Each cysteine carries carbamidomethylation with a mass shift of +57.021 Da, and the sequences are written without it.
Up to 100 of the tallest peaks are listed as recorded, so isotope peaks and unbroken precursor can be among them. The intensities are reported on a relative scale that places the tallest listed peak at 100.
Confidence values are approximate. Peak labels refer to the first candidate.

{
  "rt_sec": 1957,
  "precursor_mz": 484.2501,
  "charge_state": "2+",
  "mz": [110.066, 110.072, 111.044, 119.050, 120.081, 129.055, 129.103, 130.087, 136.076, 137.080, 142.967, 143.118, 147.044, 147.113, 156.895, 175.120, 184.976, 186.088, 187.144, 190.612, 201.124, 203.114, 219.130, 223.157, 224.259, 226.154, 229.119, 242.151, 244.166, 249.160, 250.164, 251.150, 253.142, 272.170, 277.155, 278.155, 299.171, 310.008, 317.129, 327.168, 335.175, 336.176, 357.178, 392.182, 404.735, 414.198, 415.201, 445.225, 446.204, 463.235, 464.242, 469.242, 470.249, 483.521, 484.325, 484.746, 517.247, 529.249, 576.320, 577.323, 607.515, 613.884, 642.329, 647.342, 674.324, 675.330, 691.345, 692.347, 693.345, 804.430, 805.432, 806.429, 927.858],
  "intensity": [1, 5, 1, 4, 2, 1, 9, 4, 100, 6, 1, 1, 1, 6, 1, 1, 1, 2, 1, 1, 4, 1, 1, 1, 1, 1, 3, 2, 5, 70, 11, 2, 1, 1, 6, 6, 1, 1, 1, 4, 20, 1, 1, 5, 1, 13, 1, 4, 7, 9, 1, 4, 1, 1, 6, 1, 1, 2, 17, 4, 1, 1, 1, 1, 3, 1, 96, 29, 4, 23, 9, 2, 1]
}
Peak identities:
  147.11 y1
  278.16 y2
  335.18 y3
  463.24 y4
  576.32 y5
  691.35 y6
  804.43 y7
  277.16 b2
  392.18 b3
  129.10 y1-18
  130.09 y1-17
  445.23 y4-18
  446.20 y4-17
  674.32 y6-17
  249.16 a2
  186.09 int(QG)
  201.12 int(ID-28)
  229.12 int(ID)
  242.15 int(LQ)
  299.17 int(LQG)
  317.13 int(QGM)
  357.18 int(DLQ)
  414.20 int(DLQG)
  136.08 Imm-Y
  137.08 Imm-Y M+1
  250.16 a2 M+1
  336.18 y3 M+1
  415.20 int(DLQG) M+1
  464.24 y4 M+1
  577.32 y5 M+1
  675.33 y6-17 M+1
  692.35 y6 M+1
  693.35 y6 M+2
  805.43 y7 M+1
  806.43 y7 M+2
Shortlist: {"YIDLQGMK": "99%"}
Precursor mass error: +1.2 ppm; Share of listed intensity explained: 89%; Cleavages seen: 7 of 7; Precursor neutral mass: 966.486 Da

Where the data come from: Taxonomy: Homo sapiens. The experiment used HCD for fragmentation.